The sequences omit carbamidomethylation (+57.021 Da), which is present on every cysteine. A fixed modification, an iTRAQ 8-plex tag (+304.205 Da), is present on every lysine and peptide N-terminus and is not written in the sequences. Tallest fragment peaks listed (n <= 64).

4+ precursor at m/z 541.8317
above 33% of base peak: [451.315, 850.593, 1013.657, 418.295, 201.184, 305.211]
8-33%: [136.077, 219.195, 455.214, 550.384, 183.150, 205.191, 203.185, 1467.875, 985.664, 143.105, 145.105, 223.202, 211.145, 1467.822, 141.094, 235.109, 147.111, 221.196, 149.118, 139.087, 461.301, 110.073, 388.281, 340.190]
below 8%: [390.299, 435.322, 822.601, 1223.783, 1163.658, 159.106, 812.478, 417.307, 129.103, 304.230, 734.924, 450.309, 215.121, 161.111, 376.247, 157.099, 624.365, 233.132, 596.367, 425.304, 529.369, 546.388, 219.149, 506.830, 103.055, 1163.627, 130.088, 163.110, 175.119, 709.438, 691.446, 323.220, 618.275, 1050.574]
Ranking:
#1 LKYPLEDFVK: 99%
PTMs: only the fixed ones; Formula: C82[13C]21H166N21[15N]3O25; Calculated monoisotopic mass: 2163.3072 Da; Mass error: -4.4 ppm; Share of listed intensity explained: 51%; Cleavages seen: 7 of 9; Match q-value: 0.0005; Species: Felis catus
Annotated peaks:
451.315  y1
550.384  y2
812.478  y4
418.295  b1
850.593  b2
1013.657  b3
1223.783  b5
390.299  a1
822.601  a2
985.664  a3
183.150  internal-PL-CO
211.145  internal-PL
455.214  internal-PLED
596.367  internal-KY
136.077  immonium Y
305.211  whole tag

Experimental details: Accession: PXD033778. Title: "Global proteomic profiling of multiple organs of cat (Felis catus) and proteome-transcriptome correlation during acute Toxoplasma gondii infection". The sample was sourced from Felis catus. Sample details: time: 7 days post-infection. Protein cleavage by trypsin. The peptides were measured on TripleTOF 5600.